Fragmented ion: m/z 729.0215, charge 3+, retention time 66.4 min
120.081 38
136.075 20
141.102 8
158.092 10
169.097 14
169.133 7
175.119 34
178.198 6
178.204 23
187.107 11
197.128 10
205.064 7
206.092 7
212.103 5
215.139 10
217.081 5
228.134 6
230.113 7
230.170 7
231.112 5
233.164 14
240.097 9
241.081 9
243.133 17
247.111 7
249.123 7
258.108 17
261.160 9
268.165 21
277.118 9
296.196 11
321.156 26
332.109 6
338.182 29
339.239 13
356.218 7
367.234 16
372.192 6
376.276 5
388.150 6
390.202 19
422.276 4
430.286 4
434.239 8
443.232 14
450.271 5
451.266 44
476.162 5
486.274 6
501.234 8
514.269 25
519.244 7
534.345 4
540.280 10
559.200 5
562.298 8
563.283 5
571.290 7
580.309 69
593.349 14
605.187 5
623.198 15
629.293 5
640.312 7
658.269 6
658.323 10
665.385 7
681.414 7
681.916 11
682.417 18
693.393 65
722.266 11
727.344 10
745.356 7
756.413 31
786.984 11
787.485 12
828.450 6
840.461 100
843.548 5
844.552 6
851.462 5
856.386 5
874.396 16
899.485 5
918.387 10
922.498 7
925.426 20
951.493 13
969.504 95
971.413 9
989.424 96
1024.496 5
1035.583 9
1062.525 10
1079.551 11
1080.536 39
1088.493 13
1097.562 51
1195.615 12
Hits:
- APVVM[+15.9949]GSSEDVQEFLEIYR (98%)
Chemical formula: C96H149N23O33S; Precursor mass error: +0.8 ppm; Intensity explained: 78%; Residues the ladder does not order: A1-P2
Annotated peaks:
840.461 → y6
989.424 → b10
969.504 → y7
580.309 → y4
693.393 → y5
1097.562 → y8
451.266 → y3
1080.536 → y8-17
120.081 → imm. F
175.119 → y1
338.182 → y2
321.156 → y2-17
514.269 → b5
268.165 → b3
925.426 → b10-64
136.075 → imm. Y
390.202 → internal EFL
258.108 → internal QE
243.133 → internal LE
367.234 → b4
874.396 → b9
169.097 → b2
443.232 → internal PVVM[+15.9949]
233.164 → internal FL-28
1088.493 → b11
951.493 → y7-18
339.239 → a4
296.196 → internal PVV
1079.551 → y8-18
658.323 → b7
158.092 → y1-17
540.280 → y8-18^2+
197.128 → internal PV
727.344 → b8-18
215.139 → internal LE-28
277.118 → internal EF
261.160 → internal FL
971.413 → b10-18
240.097 → internal QE-18
434.239 → y3-17
141.102 → a2
562.298 → y4-18
169.133 → internal PV-28
247.111 → internal VM[+15.9949]
249.123 → internal EF-28
640.312 → b7-18
230.113 → internal QE-28
205.064 → internal M[+15.9949]G
571.290 → b6
356.218 → internal LEI
745.356 → b8
519.244 → internal EFLE
332.109 → internal SED
228.134 → internal VQ
372.192 → internal EFL-18
486.274 → a5
856.386 → b9-18
1024.496 → b11-64
217.081 → internal SE
450.271 → b5-64
563.283 → y4-17

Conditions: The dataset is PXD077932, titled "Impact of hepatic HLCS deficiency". Organism(s): Mus musculus. Recorded for this sample: run type: fraction series; material: liver; genotype: Hlcs floxed; time: 24 h fasted; tmt mix: eGFP-injected control and iCre-injected Hlcs liver knockout; fraction: 11. The protease here was trypsin. MS/MS on Orbitrap Fusion Lumos, fragmentation by HCD.